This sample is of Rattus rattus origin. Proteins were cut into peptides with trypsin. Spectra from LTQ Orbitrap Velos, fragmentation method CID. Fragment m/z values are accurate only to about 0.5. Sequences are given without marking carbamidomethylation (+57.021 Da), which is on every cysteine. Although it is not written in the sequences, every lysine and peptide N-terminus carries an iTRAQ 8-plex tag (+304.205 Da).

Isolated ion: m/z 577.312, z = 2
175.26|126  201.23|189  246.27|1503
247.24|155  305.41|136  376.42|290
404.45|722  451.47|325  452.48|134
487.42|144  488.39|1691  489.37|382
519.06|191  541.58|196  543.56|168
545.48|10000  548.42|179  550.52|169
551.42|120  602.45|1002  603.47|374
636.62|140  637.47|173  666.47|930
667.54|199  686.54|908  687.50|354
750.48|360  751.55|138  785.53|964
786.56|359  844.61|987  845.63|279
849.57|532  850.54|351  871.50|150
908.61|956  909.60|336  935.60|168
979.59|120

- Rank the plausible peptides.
  - VM[Oxidation]DLEAR	0.98

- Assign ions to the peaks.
  175.26: y1 | 246.27: y2 | 488.39: y4 | 750.48: y6 | 404.45: b1 | 666.47: b3 | 908.61: b5 | 979.59: b6 | 376.42: a1 | 489.37: y4 13C | 667.54: b3 13C | 909.60: b5 13C

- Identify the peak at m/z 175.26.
  The peak at m/z 175.26 is the ion y1, which here means the last residue (R), charge 1+.

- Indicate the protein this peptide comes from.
  NHL repeat containing 2 (Nhlrc2, A0ABK0M4I3, Rattus norvegicus), residues 557 to 563.

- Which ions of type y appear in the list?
  y1, y2, y4 and y6.

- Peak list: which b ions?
  b1, b3, b5 and b6.